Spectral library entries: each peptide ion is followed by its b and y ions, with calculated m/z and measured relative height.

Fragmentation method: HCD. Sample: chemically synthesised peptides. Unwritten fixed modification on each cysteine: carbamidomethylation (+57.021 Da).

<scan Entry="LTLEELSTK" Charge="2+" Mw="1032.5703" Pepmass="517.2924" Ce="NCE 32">
<mz>147.11 215.14 248.16 328.22 335.19 353.68 410.23 448.28 457.27 460.75 577.32 586.31 699.39 706.36 819.45 920.49</mz>
<int>5 56 8 1 23 1 8 15 2 2 29 2 1 55 100 45</int>
<annotation>"y1" "b2" "y2" "b3" "y3" "y6(2+)" "y7(2+)" "y4" "b4" "y8(2+)" "y5" "b5" "b6" "y6" "y7" "y8"</annotation>
</scan>

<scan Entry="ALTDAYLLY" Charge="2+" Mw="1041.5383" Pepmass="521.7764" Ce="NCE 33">
<mz>182.08 185.13 295.17 401.20 472.24 635.30 748.39</mz>
<int>100 12 26 11 13 27 11</int>
<annotation>"y1" "b2" "y2" "b4" "b5" "b6" "b7"</annotation>
</scan>

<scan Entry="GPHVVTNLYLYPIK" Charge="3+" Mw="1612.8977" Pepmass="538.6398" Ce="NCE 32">
<mz>147.11 155.08 260.20 292.14 357.25 391.21 409.73 490.28 520.31 591.32 633.40 705.37 796.46 818.45 909.54 981.52</mz>
<int>31 6 9 5 100 10 4 15 50 9 58 41 57 33 10 9</int>
<annotation>"y1" "b2" "y2" "b3" "y3" "b4" "b8(2+)" "b5" "y4" "b6" "y5" "b7" "y6" "b8" "y7" "b9"</annotation>
</scan>

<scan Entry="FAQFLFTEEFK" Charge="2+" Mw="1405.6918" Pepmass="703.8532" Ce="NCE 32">
<mz>147.11 219.11 294.18 347.17 400.69 423.22 494.24 552.27 594.80 607.32 653.31 754.39 800.38 913.47 1060.54 1188.59 1259.63 1260.59</mz>
<int>14 44 34 64 2 15 12 18 3 5 57 2 100 83 88 25 13 4</int>
<annotation>"y1" "b2" "y2" "b3" "y6(2+)" "y3" "b4" "y4" "y9(2+)" "b5" "y5" "b6" "y6" "y7" "y8" "y9" "y10" "b10"</annotation>
</scan>

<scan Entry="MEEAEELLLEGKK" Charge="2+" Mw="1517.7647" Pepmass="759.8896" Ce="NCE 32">
<mz>147.11 261.09 275.21 332.23 390.13 461.17 461.27 565.33 574.36 590.21 629.85 687.44 694.37 719.26 800.52 929.57 1058.61 1129.65 1258.69</mz>
<int>34 100 9 37 43 10 32 7 47 6 18 48 10 6 31 43 43 60 56</int>
<annotation>"y1" "b2" "y2" "y3" "b3" "b4" "y4" "y10(2+)" "y5" "b5" "y11(2+)" "y6" "y12(2+)" "b6" "y7" "y8" "y9" "y10" "y11"</annotation>
</scan>